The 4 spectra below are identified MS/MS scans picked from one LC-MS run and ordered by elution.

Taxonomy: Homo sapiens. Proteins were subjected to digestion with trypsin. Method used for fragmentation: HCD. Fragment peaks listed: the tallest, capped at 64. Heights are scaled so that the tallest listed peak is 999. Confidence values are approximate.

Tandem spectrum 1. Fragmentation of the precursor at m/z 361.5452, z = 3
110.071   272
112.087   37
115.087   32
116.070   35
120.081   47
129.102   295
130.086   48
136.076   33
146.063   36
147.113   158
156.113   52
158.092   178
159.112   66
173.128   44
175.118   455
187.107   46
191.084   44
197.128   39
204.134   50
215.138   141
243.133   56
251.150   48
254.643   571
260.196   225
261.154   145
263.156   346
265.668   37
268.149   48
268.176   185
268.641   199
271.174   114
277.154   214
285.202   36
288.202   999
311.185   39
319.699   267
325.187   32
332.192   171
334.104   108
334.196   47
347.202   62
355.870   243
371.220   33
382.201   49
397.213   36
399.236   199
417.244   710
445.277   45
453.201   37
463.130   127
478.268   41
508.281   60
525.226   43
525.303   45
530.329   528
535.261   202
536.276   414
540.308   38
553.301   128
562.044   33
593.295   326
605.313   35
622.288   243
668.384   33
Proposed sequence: KRMHLELR 0.99
Theoretical neutral mass: 1081.6179 Da; Source protein: Triacylglycerol hydrolase DDHD2 (DDHD2, O94830)
Peak annotations: 175.118 -> y1; 288.202 -> y2; 417.244 -> y3; 530.329 -> y4; 265.668 -> y4++; 334.196 -> y5++; 285.202 -> b2; 553.301 -> b4; 277.154 -> b4++; 158.092 -> y1-NH3; 271.174 -> y2-NH3; 399.236 -> y3-H2O; 268.176 -> b2-NH3; 536.276 -> b4-NH3; 268.149 -> b4-H2O++; 268.641 -> b4-NH3++; 325.187 -> b5-NH3++; 525.303 -> a4; 355.870 -> precursor-NH3+++; 215.138 -> int. LE-CO; 243.133 -> int. LE; 251.150 -> int. HL; 110.071 -> Imm-H; 112.087 -> Imm-R-NH3

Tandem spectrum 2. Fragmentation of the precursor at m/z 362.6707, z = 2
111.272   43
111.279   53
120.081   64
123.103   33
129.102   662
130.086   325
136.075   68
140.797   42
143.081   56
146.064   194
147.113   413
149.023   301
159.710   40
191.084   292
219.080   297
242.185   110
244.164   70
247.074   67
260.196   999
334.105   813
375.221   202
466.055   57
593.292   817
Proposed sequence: MSMDLK 0.99
Theoretical neutral mass: 723.3295 Da; Source protein: Triacylglycerol hydrolase DDHD2 (DDHD2, O94830)
Peak annotations: 147.113 -> y1; 260.196 -> y2; 375.221 -> y3; 593.292 -> y5; 219.080 -> b2; 129.102 -> y1-H2O; 130.086 -> y1-NH3; 242.185 -> y2-H2O; 191.084 -> a2; 247.074 -> int. MD; 334.105 -> int. SMD

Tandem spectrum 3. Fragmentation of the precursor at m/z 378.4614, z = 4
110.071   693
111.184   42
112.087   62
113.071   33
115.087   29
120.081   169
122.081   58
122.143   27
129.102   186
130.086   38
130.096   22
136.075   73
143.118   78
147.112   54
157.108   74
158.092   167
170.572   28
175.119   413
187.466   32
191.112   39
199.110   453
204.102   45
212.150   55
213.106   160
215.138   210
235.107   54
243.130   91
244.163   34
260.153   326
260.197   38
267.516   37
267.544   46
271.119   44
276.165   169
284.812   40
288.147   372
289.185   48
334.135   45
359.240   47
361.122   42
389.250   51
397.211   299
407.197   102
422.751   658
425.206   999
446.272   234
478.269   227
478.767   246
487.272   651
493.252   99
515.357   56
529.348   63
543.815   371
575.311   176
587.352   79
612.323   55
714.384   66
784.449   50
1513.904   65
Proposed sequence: RMHLELREGLTR 0.99
Theoretical neutral mass: 1509.8198 Da; Source protein: Triacylglycerol hydrolase DDHD2 (DDHD2, O94830)
Peak annotations: 175.119 -> y1; 276.165 -> y2; 389.250 -> y3; 446.272 -> y4; 575.311 -> y5; 422.751 -> y7++; 487.272 -> y8++; 543.815 -> y9++; 288.147 -> b2; 425.206 -> b3; 213.106 -> b3++; 157.108 -> y1-H2O; 158.092 -> y1-NH3; 714.384 -> y6-NH3; 478.269 -> y8-H2O++; 271.119 -> b2-NH3; 407.197 -> b3-H2O; 204.102 -> b3-H2O++; 260.153 -> a2; 397.211 -> a3; 215.138 -> int. LT; 243.130 -> int. LE; 110.071 -> Imm-H; 112.087 -> Imm-R-NH3; 478.767 -> y8-H2O++ iso1

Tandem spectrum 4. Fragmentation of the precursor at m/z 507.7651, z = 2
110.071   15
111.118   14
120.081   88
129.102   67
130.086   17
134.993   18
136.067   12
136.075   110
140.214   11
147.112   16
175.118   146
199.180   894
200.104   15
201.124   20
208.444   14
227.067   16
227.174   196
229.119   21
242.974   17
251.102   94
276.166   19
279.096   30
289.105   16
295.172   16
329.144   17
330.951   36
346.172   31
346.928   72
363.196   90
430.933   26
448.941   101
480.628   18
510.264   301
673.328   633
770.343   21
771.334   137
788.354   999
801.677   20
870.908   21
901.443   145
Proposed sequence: ILN(deam)YFSTR 0.99
Theoretical neutral mass: 1013.5182 Da; Source protein: Triacylglycerol hydrolase DDHD2 (DDHD2, O94830)
Peak annotations: 175.118 -> y1; 276.166 -> y2; 363.196 -> y3; 510.264 -> y4; 673.328 -> y5; 788.354 -> y6; 901.443 -> y7; 227.174 -> b2; 346.172 -> y3-NH3; 770.343 -> y6-H2O; 771.334 -> y6-NH3; 199.180 -> a2; 201.124 -> int. LN(deam)-CO; 229.119 -> int. LN(deam); 251.102 -> int. N(deam)Y-CO; 279.096 -> int. N(deam)Y; 120.081 -> Imm-F; 136.075 -> Imm-Y